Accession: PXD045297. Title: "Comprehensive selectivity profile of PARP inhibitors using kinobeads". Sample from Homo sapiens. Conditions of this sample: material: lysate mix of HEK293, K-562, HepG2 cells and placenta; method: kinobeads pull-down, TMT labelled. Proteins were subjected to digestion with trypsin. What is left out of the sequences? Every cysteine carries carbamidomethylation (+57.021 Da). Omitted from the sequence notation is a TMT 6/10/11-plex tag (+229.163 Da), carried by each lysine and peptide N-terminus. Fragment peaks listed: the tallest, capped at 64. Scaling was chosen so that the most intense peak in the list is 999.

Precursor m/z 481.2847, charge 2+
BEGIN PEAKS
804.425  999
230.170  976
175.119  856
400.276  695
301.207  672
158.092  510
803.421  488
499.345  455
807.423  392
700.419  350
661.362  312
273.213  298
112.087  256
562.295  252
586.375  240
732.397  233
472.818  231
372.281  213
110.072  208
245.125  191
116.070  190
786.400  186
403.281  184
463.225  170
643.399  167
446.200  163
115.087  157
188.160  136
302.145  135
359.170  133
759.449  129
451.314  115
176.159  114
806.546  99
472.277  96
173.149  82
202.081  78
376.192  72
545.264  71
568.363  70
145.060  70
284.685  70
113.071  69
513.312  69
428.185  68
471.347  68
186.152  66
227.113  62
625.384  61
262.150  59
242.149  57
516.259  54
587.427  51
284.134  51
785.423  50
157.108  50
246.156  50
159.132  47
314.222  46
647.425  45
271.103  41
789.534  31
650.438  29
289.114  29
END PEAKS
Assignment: AVVSGGSR, probability 99%
Calculated mass: 960.5555 Da | Cleavages seen: 7 of 7 | Protein: Keratin, type II cytoskeletal 2 epidermal (KRT2, P35908) | Protein positions: 27-34 | Protein's organism: Homo sapiens | Peptide ends: one end was not made by the enzyme
Assigned peaks:
BEGIN PEAKS
804.425  999 <?>
230.170  976 <whole tag>
175.119  856 <y(1)>
400.276  695 <b(2)>
301.207  672 <b(1)>
158.092  510 <y(1)-NH3>
803.421  488 <?>
499.345  455 <b(3)>
807.423  392 <?>
700.419  350 <b(6)>
661.362  312 <y(7)>
273.213  298 <a(1)>
112.087  256 <imm R-NH3>
562.295  252 <y(6)>
586.375  240 <b(4)>
732.397  233 <?>
472.818  231 <?>
372.281  213 <a(2)>
110.072  208 <?>
245.125  191 <y(2)-NH3>
116.070  190 <?>
786.400  186 <?>
403.281  184 <?>
463.225  170 <y(5)>
643.399  167 <b(5)>
446.200  163 <y(5)-NH3>
115.087  157 <?>
188.160  136 <?>
302.145  135 <y(3)-NH3>
359.170  133 <y(4)-NH3>
759.449  129 <?>
451.314  115 <?>
176.159  114 <?>
806.546  99 <?>
472.277  96 <precursor-H2O^2>
173.149  82 <?>
202.081  78 <internal SGG>
376.192  72 <y(4)>
545.264  71 <y(6)-NH3>
568.363  70 <b(4)-H2O>
145.060  70 <internal SG>
284.685  70 <?>
113.071  69 <?>
513.312  69 <?>
428.185  68 <?>
471.347  68 <a(3)>
186.152  66 <?>
227.113  62 <?>
625.384  61 <b(5)-H2O>
262.150  59 <y(2)>
242.149  57 <?>
516.259  54 <?>
587.427  51 <?>
284.134  51 <?>
785.423  50 <?>
157.108  50 <y(1)-H2O>
246.156  50 <?>
159.132  47 <?>
314.222  46 <?>
647.425  45 <?>
271.103  41 <?>
789.534  31 <?>
650.438  29 <?>
289.114  29 <internal SGGS>
END PEAKS